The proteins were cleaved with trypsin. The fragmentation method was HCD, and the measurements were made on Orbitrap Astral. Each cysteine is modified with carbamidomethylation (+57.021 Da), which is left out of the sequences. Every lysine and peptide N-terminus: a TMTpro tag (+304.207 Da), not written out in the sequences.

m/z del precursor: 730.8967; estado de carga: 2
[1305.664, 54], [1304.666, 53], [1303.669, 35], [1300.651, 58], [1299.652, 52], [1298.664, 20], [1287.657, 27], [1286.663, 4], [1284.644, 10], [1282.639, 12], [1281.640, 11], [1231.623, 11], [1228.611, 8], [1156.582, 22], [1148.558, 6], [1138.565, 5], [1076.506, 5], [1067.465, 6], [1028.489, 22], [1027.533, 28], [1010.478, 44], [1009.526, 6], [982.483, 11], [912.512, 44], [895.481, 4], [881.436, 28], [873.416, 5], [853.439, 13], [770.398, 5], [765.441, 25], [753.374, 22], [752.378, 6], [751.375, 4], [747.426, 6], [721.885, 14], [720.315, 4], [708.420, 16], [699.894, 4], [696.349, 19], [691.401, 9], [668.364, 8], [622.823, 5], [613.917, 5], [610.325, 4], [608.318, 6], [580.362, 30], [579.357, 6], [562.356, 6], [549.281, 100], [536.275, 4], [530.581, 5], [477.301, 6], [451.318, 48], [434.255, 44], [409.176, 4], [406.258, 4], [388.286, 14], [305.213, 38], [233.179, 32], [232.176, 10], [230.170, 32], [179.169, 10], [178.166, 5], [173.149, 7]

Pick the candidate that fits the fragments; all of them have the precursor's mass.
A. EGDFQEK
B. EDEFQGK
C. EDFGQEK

Answer: C, EDFGQEK.

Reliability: 99%
Peak assignments: 305.213 whole tag; 406.258 a1; 434.255 b1; 451.318 y1; 549.281 b2; 562.356 y2-H2O; 580.362 y2; 668.364 a3; 691.401 y3-NH3; 696.349 b3; 708.420 y3; 721.885 precursor-H2O++; 747.426 y4-H2O; 753.374 b4; 765.441 y4; 853.439 a5; 881.436 b5; 895.481 y5-NH3; 912.512 y5; 982.483 a6; 1009.526 y6-H2O; 1010.478 b6; 1027.533 y6